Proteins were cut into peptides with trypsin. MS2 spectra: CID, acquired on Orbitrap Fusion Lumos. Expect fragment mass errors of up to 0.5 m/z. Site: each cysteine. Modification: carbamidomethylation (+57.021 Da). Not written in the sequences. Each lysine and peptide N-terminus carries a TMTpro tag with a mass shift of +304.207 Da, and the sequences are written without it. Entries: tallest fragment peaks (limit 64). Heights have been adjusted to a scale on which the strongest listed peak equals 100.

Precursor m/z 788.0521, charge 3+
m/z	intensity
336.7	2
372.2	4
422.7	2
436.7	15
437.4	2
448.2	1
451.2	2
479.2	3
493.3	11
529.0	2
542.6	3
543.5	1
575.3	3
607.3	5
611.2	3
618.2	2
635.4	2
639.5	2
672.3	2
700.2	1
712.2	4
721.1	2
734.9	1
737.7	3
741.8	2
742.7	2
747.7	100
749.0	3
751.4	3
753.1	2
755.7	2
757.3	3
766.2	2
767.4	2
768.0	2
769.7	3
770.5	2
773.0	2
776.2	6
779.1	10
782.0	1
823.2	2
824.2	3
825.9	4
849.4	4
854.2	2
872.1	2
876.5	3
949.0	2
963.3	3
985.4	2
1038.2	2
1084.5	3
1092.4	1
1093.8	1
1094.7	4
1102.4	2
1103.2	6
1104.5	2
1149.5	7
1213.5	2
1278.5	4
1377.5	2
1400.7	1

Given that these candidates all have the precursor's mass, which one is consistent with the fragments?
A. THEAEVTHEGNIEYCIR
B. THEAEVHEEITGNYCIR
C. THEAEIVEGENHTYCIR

Pick C, THEAEIVEGENHTYCIR.

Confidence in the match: confident
Ion assignments: b5^2 = 436.7 | b6^2 = 493.3 | y9 = 1149.5 | b16^2 = 1094.7 | y5 = 712.2 | y6 = 849.4 | y10 = 1278.5 | b4^2 = 372.2 | b12^2 = 825.9 | y4 = 611.2 | b7 = 1084.5 | y7 = 963.3 | b13^2 = 876.5 | y9^2 = 575.3 | b11^2 = 757.3 | b15^2 = 1038.2